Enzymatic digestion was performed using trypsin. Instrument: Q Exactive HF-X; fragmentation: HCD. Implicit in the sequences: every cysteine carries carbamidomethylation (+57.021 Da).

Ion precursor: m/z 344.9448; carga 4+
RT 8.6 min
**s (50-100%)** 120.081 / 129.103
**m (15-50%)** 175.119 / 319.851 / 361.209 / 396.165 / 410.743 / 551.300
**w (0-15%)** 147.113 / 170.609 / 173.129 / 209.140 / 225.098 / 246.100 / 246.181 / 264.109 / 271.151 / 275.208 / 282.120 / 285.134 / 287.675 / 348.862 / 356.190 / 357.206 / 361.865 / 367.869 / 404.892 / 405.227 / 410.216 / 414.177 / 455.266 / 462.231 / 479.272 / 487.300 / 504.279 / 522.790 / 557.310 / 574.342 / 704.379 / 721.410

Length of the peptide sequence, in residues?
Number of residues: 12.

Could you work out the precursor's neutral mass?
From (m/z − 1.00728) × 4 we get 1375.750 Da.

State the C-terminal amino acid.
R, that is, arginine.

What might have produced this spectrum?
* FKGSHVFTAARR, firm, 99%

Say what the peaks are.
imm F 120.081
y1+ 175.119
internal SH 225.098
internal GSH-H2O 264.109
internal GSH 282.120
y5++ 287.675
y8+++ 319.851
y9+++ 348.862
y6++ 361.209
y10+++ 367.869
internal KGSH 410.216
y7++ 410.743
y8++ 479.272
y9++ 522.790
y10++ 551.300
y5+ 574.342
y6-NH3+ 704.379
y6+ 721.410